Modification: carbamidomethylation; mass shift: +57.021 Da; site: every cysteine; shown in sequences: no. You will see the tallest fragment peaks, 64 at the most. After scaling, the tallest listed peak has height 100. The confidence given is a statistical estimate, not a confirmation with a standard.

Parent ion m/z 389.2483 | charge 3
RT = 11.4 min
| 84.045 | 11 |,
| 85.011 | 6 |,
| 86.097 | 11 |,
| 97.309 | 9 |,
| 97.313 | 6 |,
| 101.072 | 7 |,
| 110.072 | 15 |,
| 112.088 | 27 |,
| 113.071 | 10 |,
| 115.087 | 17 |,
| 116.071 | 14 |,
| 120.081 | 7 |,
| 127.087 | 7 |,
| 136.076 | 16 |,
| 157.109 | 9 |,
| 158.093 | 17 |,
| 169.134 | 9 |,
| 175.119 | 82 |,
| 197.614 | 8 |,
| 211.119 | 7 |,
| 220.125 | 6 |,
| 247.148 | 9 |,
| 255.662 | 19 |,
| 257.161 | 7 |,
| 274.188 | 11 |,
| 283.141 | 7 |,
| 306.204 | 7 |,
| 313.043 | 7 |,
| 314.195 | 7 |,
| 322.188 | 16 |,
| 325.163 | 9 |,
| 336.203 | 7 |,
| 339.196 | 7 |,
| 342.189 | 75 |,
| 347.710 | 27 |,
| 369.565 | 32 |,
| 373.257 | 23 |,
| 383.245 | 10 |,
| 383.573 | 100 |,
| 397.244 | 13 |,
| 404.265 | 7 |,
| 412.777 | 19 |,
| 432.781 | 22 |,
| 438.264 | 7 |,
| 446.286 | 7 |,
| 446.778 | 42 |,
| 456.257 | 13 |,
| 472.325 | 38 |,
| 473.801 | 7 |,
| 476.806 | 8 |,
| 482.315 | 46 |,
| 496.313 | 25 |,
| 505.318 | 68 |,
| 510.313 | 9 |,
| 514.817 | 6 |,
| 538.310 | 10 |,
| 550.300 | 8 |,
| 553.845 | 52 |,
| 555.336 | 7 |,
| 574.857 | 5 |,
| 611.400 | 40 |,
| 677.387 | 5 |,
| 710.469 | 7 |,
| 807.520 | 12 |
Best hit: RGQPVRVVVR
Match probability: 99%
Close rivals: n/a
Modified residues: none
Precursor error: +2.3 ppm
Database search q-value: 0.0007
Neutral mass: 1164.723 Da
Residues whose order the peaks leave open: none
Peak identities:
| 84.045 | 11 | [immonium Q-17],
| 85.011 | 6 | [?],
| 86.097 | 11 | [?],
| 97.309 | 9 | [?],
| 97.313 | 6 | [?],
| 101.072 | 7 | [immonium Q],
| 110.072 | 15 | [?],
| 112.088 | 27 | [immonium R-17],
| 113.071 | 10 | [?],
| 115.087 | 17 | [?],
| 116.071 | 14 | [?],
| 120.081 | 7 | [?],
| 127.087 | 7 | [?],
| 136.076 | 16 | [?],
| 157.109 | 9 | [y1-18],
| 158.093 | 17 | [y1-17],
| 169.134 | 9 | [?],
| 175.119 | 82 | [y1],
| 197.614 | 8 | [?],
| 211.119 | 7 | [b4-18^2],
| 220.125 | 6 | [b4^2],
| 247.148 | 9 | [?],
| 255.662 | 19 | [?],
| 257.161 | 7 | [y2-17],
| 274.188 | 11 | [y2],
| 283.141 | 7 | [internal GQP],
| 306.204 | 7 | [y5-17^2],
| 313.043 | 7 | [?],
| 314.195 | 7 | [a3],
| 322.188 | 16 | [?],
| 325.163 | 9 | [b3-17],
| 336.203 | 7 | [?],
| 339.196 | 7 | [b6-17^2],
| 342.189 | 75 | [b3],
| 347.710 | 27 | [b6^2],
| 369.565 | 32 | [?],
| 373.257 | 23 | [y3],
| 383.245 | 10 | [precursor-18^3],
| 383.573 | 100 | [precursor-17^3],
| 397.244 | 13 | [b7^2],
| 404.265 | 7 | [y7-17^2],
| 412.777 | 19 | [y7^2],
| 432.781 | 22 | [?],
| 438.264 | 7 | [b8-17^2],
| 446.286 | 7 | [?],
| 446.778 | 42 | [b8^2],
| 456.257 | 13 | [?],
| 472.325 | 38 | [y4],
| 473.801 | 7 | [?],
| 476.806 | 8 | [y8^2],
| 482.315 | 46 | [?],
| 496.313 | 25 | [b9^2],
| 505.318 | 68 | [y9^2],
| 510.313 | 9 | [a5],
| 514.817 | 6 | [?],
| 538.310 | 10 | [b5],
| 550.300 | 8 | [?],
| 553.845 | 52 | [?],
| 555.336 | 7 | [?],
| 574.857 | 5 | [?],
| 611.400 | 40 | [y5-17],
| 677.387 | 5 | [b6-17],
| 710.469 | 7 | [y6-17],
| 807.520 | 12 | [y7-17]

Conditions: Taxon: Candidatus Nitrospira inopinata. Cells lysed in urea/thiourea, reduced with DTT, alkylated with iodoacetamide, trypsin digested, desalted on C18 ZipTips; nanoLC-MS on Q Exactive HF, Orbitrap MS 350-1550 m/z at 120,000 resolution. The proteins had been digested by trypsin. The fragmentation method was HCD, and the measurements were made on Q Exactive HF.